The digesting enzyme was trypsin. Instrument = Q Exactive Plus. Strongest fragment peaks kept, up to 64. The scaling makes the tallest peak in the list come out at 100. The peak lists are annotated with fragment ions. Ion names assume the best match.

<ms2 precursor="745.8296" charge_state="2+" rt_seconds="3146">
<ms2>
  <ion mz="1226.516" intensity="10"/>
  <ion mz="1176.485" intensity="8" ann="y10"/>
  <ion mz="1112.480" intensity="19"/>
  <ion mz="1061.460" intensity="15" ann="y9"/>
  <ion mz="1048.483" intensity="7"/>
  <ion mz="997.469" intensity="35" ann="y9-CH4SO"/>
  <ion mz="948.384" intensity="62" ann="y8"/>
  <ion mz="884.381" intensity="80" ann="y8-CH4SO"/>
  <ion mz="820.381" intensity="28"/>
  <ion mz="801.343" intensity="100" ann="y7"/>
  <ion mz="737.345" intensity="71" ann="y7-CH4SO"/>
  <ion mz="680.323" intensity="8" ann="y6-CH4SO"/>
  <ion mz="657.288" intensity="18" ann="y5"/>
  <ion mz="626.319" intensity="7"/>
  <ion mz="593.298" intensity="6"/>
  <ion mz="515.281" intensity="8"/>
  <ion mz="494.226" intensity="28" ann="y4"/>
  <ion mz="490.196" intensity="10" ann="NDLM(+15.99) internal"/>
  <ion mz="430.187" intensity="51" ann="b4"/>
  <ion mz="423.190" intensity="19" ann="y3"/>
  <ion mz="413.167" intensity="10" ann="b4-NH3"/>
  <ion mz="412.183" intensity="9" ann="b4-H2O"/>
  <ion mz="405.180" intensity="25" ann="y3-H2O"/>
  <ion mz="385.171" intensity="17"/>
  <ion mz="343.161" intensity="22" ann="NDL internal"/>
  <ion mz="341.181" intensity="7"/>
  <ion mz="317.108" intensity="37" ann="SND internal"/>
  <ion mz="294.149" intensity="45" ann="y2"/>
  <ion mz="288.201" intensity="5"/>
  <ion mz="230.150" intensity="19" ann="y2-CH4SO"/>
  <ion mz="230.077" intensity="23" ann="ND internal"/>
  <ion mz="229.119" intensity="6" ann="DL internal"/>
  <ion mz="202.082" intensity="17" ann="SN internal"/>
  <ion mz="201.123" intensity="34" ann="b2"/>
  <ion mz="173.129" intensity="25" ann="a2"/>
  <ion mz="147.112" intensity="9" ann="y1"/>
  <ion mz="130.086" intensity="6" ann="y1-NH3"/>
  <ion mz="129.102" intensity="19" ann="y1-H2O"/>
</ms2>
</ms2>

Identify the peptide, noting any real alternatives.
1. LSNDLM(+15.99)GSYAEM(+15.99)K [99%]

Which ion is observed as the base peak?
At m/z 801.343: y7, corresponding to the last 7 residues (GSYAEMK), charge 1+.

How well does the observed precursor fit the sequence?
Compared with the calculated m/z (745.8287), the error amounts to +1.2 ppm.